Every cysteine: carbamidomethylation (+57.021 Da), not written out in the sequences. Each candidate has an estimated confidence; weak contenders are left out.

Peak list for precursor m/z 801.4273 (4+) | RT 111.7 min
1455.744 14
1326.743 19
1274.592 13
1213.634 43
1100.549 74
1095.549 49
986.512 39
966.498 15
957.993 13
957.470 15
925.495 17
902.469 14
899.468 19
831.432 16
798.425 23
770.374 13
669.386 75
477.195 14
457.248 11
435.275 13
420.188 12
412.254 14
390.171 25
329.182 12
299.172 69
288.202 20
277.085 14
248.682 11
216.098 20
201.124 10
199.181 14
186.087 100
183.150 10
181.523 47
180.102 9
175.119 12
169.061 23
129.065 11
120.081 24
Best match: GQLIGSQFLSQLQSLM(+15.99)ELINSTEPHFIR - 90%
Formula: C142H228N38O44S | Monoisotopic mass: 3201.6492 Da | Mass error: +9.6 ppm | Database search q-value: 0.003 | Source protein: Myosin-A (O00934) | Residues: 640-667 | Organism: Toxoplasma gondii | Observed mass: 3201.680 Da
Ions assigned:
| m/z | ion |
|---|---|
| 175.119 | y1 |
| 288.202 | y2 |
| 435.275 | y3 |
| 669.386 | y5 |
| 798.425 | y6 |
| 899.468 | y7 |
| 986.512 | y8 |
| 1100.549 | y9 |
| 1213.634 | y10 |
| 1326.743 | y11 |
| 1455.744 | y12 |
| 186.087 | b2 |
| 299.172 | b3 |
| 412.254 | b4 |
| 831.432 | b8 |
| 957.470 | y16-NH3++ |
| 169.061 | b2-NH3 |
| 201.124 | int LS |
| 216.098 | int SQ |
| 277.085 | int M(+15.99)E |
| 329.182 | int LSQ |
| 390.171 | int LM(+15.99)E |
| 420.188 | int GSQF |
| 120.081 | Imm-F |

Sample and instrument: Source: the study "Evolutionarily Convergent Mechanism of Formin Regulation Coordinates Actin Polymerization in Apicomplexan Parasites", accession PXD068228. Organism(s): Toxoplasma gondii ME49. Sample conditions: strain: ME49; extract: in-gel tryptic digest. Protease for the digest: trypsin. Instrument used: Orbitrap Eclipse.